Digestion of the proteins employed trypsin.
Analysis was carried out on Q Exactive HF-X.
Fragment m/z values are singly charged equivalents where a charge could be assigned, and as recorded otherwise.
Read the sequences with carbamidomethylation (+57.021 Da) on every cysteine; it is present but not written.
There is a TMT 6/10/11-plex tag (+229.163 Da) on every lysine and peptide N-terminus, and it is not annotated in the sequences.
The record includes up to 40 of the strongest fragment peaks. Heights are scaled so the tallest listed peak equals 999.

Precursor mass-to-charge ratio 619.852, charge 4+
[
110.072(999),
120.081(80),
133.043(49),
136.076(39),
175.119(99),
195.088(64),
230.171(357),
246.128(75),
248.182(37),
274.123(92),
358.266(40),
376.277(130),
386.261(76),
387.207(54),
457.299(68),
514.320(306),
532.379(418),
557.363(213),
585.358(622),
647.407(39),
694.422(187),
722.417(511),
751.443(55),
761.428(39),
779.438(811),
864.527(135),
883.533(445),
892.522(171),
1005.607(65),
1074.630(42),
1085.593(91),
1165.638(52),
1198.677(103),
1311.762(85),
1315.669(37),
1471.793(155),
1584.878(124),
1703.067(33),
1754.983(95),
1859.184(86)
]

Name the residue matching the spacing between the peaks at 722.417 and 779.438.
Measured gap 57.021 versus residue mass 57.021: a match to glycine (G).

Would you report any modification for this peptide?
None.

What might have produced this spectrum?
GVAGAHGLLCLLSDHVDKR, 99%

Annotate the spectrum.
110.072 -> Imm-H, 133.043 -> Imm-C(cam), 175.119 -> y1, 195.088 -> internal HG, 230.171 -> cleaved tag, 246.128 -> internal LC-CO, 274.123 -> internal LC, 358.266 -> a2, 386.261 -> b2, 387.207 -> internal LLC, 457.299 -> b3, 514.320 -> b4, 532.379 -> y2, 557.363 -> a5, 585.358 -> b5, 647.407 -> y3, 694.422 -> a6, 722.417 -> b6, 751.443 -> a7, 761.428 -> b7-H2O, 779.438 -> b7, 864.527 -> a8, 883.533 -> y5, 892.522 -> b8, 1005.607 -> b9, 1085.593 -> y7, 1165.638 -> b10, 1198.677 -> y8, 1311.762 -> y9, 1471.793 -> y10, 1584.878 -> y11, 1754.983 -> y13